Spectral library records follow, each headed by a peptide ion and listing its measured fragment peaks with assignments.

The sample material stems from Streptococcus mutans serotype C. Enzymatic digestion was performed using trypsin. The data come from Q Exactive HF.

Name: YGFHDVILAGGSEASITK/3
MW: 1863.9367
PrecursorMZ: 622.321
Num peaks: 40
129.102 20 y1-H2O
136.076 36 imm Y
147.113 10 y1
157.133 11 int LA-CO
185.129 8 int LA
235.119 8
248.160 29 y2
253.093 11 int HD
344.658 14
359.240 8
361.244 12 y3
394.191 10
402.705 22
448.277 23 y4
457.181 9 int GFHD
458.310 7
505.218 8 b4
519.313 40 y5
556.253 14
559.356 11
620.246 38 b5
648.354 18 y6
660.403 16
669.335 19
691.319 23 a6
719.314 69 b6
733.333 8
735.390 19 y7
782.417 15
787.379 9
792.409 33 y8
804.403 19 a7
831.422 12 y9-H2O
832.398 95 b7
849.430 100 y9
903.440 13 y10-NH3
917.481 10 a8
920.467 56 y10
945.481 28 b8
1033.548 9 y11
How sure: 0.99

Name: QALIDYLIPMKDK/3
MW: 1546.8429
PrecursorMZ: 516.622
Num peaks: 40
110.072 5
120.081 17
129.102 27 y1-H2O
130.086 3 y1-NH3
136.076 24 imm Y
147.113 5 y1
153.102 5
155.082 7
199.181 6
201.105 9 int PM-CO
226.119 3
229.100 7 int PM
244.129 3 y2-H2O
251.102 10 int DY-CO
260.143 5 int MK
262.139 11 y2
277.156 5 int YL
279.098 10 int DY
309.667 11 y5(2+)
313.187 5 b3
357.193 10 int PMK
372.224 5 y3-H2O
390.235 16 y3
392.182 15 int IDY
472.225 13 int PMKD
490.233 4
521.271 9 y4
523.287 18 b5-H2O
524.276 8 b5-NH3
541.298 3 b5
591.274 9
600.322 7 y5-H2O
618.327 100 y5
620.326 3
686.346 21 b6-H2O
704.355 9 b6
731.414 12 y6
732.407 5
799.430 12 b7-H2O
844.493 5 y7
How sure: 0.99